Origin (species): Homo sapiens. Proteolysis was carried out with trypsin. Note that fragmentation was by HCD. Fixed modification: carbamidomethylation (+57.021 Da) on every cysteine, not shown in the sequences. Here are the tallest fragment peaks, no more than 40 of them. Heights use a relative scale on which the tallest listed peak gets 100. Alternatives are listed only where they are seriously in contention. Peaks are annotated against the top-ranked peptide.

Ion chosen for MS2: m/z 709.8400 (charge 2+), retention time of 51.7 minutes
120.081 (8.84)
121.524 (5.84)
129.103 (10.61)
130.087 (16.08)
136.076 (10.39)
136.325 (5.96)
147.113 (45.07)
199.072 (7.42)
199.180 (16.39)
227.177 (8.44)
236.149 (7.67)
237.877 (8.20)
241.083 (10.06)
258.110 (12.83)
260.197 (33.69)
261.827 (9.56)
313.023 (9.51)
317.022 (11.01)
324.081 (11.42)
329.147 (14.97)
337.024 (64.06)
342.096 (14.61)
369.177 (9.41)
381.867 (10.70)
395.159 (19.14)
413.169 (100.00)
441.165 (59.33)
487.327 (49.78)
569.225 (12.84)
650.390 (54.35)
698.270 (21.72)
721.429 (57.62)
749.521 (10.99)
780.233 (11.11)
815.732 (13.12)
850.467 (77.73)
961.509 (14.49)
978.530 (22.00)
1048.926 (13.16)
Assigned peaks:
y1-H2O+	129.103
y1-NH3+	130.087
imm. Y	136.076
y1+	147.113
a2+	199.072
internal-LI-CO	199.180
internal-LI	227.177
internal-QE	258.110
y2+	260.197
b3-H2O+	324.081
internal-QEA	329.147
b3+	342.096
a4+	413.169
b4+	441.165
y4+	487.327
b5+	569.225
y5+	650.390
b6+	698.270
y6+	721.429
y7+	850.467
y8-NH3+	961.509
y8+	978.530
Proposed peptide: (-17.03)-QDDVQEAYNLIK
Est. probability: 90%
Also possible: n/a
Mods: cyclisation to pyroglutamate on the N-terminus | Theoretical neutral mass: 1417.6725 Da | Mass error: -5.0 ppm | Share of listed intensity explained: 75% | Cleavages seen: 8 of 11 | Protein match: Intraflagellar transport protein 56 (IFT56, A0AVF1) | Location: 298-309